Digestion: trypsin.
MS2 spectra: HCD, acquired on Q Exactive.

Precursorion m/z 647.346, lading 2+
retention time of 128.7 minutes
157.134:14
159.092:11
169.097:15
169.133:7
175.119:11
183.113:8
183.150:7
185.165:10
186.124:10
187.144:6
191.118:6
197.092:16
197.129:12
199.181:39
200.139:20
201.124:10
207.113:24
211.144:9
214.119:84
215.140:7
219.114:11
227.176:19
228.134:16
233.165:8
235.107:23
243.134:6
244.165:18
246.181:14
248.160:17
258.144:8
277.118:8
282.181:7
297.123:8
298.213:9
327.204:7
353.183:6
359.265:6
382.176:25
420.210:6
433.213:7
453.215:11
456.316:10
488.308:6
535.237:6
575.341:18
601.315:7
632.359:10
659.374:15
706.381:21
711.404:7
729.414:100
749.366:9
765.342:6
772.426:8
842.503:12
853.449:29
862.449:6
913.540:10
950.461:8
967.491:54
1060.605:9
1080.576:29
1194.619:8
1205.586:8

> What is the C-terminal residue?
Lysine (K)

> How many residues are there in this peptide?
The peptide is 11 residues long.

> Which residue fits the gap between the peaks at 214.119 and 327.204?
The gap comes to 113.085. The residue that fits is leucine or isoleucine (L/I), residue mass 113.084.

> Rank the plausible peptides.
VNINFMSEIVK
Chance of being right: 99%
Not ruled out: nothing close

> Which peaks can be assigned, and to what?
246.18 = y2 +VK; 359.27 = y3 +I; 488.31 = y4 +E; 575.34 = y5 +S; 706.38 = y6 +M; 853.45 = y7 +F; 967.49 = y8 +N; 1080.58 = y9 +I; 1194.62 = y10 +N; 214.12 = b2 +VN; 327.20 = b3 +I; 950.46 = y8-NH3; 197.09 = b2-NH3; 186.12 = a2

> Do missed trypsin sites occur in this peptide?
No, none.

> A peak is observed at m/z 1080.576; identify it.
The annotation at m/z 1080.576 is y9, which stands for the last 9 residues (INFMSEIVK), charge 1+.

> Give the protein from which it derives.
Phosphate-specific transport system accessory protein PhoU homolog (phoU, O67053), residues 115 to 125.

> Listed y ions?
y2, y3, y4, y5, y6, y7, y8, y9 and y10.